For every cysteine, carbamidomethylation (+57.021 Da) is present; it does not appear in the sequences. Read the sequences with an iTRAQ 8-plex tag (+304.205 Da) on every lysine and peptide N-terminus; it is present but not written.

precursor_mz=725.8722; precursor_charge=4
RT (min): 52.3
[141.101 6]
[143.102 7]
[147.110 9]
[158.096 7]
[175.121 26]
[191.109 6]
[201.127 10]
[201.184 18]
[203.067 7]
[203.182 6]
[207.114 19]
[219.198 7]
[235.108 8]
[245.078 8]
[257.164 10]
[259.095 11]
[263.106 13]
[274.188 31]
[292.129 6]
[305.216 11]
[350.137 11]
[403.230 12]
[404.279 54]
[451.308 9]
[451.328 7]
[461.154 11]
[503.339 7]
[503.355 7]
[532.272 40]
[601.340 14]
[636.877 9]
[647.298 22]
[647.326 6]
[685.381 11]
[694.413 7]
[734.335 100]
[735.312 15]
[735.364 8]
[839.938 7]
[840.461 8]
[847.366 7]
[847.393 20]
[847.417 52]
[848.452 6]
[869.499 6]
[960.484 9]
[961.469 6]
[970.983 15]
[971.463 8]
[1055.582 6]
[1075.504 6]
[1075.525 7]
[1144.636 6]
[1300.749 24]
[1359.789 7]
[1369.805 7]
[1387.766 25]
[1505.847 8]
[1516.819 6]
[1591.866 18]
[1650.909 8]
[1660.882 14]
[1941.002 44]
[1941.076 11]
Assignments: y1 +R 175.121; y2 +V 274.188; y3 +E 403.230; y4 +E 532.272; y5 +D 647.298; y6 +S 734.335; y7 +L 847.417; y8 +I 960.484; y9 +D 1075.525; b1 +V 404.279; b2 +V 503.355; b9++ 601.340; b10 +V 1300.749; b11 +S 1387.766; b13 +FG 1591.866; b16 +SFD 1941.002; y2-NH3 257.164; b11-H2O++ 685.381; b12-H2O 1516.819; b14-H2O 1660.882; a11 1359.789; int(SD) 203.067; int(SF-CO) 207.114; int(SF) 235.108; int(DE) 245.078; int(SFG) 292.129; int(SFD) 350.137; int(SDEE) 461.154
Match: VVGALRDEGVSFGSFDILSDEEVR - confident, 99%
Modified residues: only the fixed ones | Molecular formula: C120[13C]7H202N33[15N]O43 | Theoretical neutral mass: 2899.4870 Da | Error: -9.4 ppm | Bond coverage: 15 of 23

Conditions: The material is from Arachis hypogaea. Conditions of this sample: run type: fraction series; material: shell; extract: high-pH reversed-phase peptide fraction; itraq channels: mixed treatment conditions. Protein digestion was performed with trypsin. MS used: TripleTOF 5600.